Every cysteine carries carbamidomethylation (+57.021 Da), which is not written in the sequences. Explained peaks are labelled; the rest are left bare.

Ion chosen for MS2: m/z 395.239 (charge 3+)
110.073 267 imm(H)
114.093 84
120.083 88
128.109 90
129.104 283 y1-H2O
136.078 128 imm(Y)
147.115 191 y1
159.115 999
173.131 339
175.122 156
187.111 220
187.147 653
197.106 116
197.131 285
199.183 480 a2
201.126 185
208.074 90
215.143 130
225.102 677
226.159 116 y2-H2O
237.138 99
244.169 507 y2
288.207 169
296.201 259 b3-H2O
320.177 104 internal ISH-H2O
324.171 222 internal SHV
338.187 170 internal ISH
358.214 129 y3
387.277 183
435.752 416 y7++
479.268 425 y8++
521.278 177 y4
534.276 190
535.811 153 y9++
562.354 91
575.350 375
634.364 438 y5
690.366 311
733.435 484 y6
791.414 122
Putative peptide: LISHVLYNPK (0.99)
Modified residues: none; Chemical formula: C56H90N14O14; Explained intensity: 47%; Backbone bonds with an ion: 9 of 9; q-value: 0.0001; Protein's organism: Brochothrix thermosphacta

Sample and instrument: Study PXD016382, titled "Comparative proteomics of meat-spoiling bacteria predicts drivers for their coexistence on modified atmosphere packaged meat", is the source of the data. Experimental condition: material: bacterial cells; medium: meat simulation medium; time: exponential growth phase. Proteins were cut into peptides with trypsin. Run on Q Exactive HF-X, fragmented with HCD.